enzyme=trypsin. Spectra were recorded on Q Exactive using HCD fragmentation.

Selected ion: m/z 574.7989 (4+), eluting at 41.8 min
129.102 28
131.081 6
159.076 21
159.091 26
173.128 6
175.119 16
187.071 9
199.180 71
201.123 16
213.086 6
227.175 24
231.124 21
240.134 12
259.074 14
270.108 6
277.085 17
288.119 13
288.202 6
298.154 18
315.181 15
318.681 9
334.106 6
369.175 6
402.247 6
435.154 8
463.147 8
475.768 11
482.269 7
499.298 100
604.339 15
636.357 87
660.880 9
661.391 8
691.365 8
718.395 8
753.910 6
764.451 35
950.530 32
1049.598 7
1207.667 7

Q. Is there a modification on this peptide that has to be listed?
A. Yes. On the peptide: oxidation on M6.

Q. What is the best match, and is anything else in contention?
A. LLTGEM(+15.99)EADIGTVWKHPNLR, secure, 99%

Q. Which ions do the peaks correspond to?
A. y4 = 499.30, y5 = 636.36, a2 = 199.18, y6 = 764.45, y7 = 950.53, immonium W = 159.09, b2 = 227.18, internal-TG = 159.08, internal-EM(+15.99) = 277.09, y1 = 175.12, internal-TV = 201.12, y10(2+) = 604.34, internal-WK = 315.18, internal-EM(+15.99)-18 = 259.07, internal-TGE = 288.12, y7(2+) = 475.77, y5(2+) = 318.68, y11(2+) = 660.88, internal-GE = 187.07, internal-TGEM(+15.99) = 435.15, internal-GEM(+15.99)E = 463.15, y12(2+) = 718.40, y10 = 1207.67, y4-17 = 482.27, y8 = 1049.60, internal-GEM(+15.99) = 334.11, internal-TGE-18 = 270.11, internal-TG-28 = 131.08, y13(2+) = 753.91, y2 = 288.20, internal-TV-28 = 173.13, y3 = 402.25

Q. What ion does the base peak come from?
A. The m/z 499.298 peak is y4, meaning the last 4 residues (PNLR), charge 1+.

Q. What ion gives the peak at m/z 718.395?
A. Peak at m/z 718.395, assigned y12(2+): the last 12 residues (DIGTVWKHPNLR), charge 2+.

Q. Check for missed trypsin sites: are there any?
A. No cut occurred after K15, so the count is 1.